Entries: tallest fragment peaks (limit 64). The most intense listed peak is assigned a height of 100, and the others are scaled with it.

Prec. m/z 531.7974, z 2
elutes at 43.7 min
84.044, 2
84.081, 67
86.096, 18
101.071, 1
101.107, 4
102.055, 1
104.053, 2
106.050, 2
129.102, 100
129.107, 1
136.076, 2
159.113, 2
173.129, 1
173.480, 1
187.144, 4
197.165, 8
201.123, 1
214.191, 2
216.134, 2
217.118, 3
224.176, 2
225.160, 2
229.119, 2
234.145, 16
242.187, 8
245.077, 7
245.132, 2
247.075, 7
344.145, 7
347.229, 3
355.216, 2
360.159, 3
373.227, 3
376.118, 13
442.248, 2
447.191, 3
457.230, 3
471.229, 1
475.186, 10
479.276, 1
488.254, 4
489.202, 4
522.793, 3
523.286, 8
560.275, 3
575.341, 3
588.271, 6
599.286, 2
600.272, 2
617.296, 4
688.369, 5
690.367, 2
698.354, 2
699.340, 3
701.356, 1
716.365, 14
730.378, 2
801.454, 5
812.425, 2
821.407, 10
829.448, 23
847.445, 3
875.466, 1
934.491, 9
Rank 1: KLMDEVIKS
Match probability: 99%
Modified residues: none; Molecular formula: C46H83N11O15S; Precursor error: +1.1 ppm; Backbone bonds with an ion: 8 of 8; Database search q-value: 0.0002; Protein match: Exosome complex component RRP43 (EXOSC8, Q96B26); Taxon: Homo sapiens; Order taken from the database: none
Peaks accounted for: 84.044 (immonium E-H2O) | 84.081 (immonium K-NH3) | 86.096 (immonium L/I) | 101.107 (a1) | 102.055 (immonium E) | 104.053 (immonium M) | 106.050 (y1) | 214.191 (a2) | 216.134 (y2-H2O) | 217.118 (y2-NH3) | 224.176 (b2-H2O) | 225.160 (b2-NH3) | 234.145 (y2) | 242.187 (b2) | 344.145 (DEV internal) | 347.229 (y3) | 355.216 (b3-H2O) | 360.159 (LMD internal) | 373.227 (b3) | 376.118 (MDE internal) | 457.230 (DEVI internal) | 471.229 (b4-NH3) | 475.186 (MDEV internal) | 479.276 (b8++) | 488.254 (b4) | 489.202 (LMDE internal) | 522.793 (p-H2O++) | 523.286 (p-NH3++) | 575.341 (y5) | 599.286 (b5-H2O) | 600.272 (b5-NH3) | 617.296 (b5) | 688.369 (a6) | 690.367 (y6) | 698.354 (b6-H2O) | 699.340 (b6-NH3) | 716.365 (b6) | 801.454 (a7) | 812.425 (b7-NH3) | 821.407 (y7) | 829.448 (b7) | 934.491 (y8)

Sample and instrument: The sample was taken from Homo sapiens. Take into account that no protease digestion was applied to these peptides. The peptide ions were fragmented by HCD; the mass spectrometer was Orbitrap Fusion.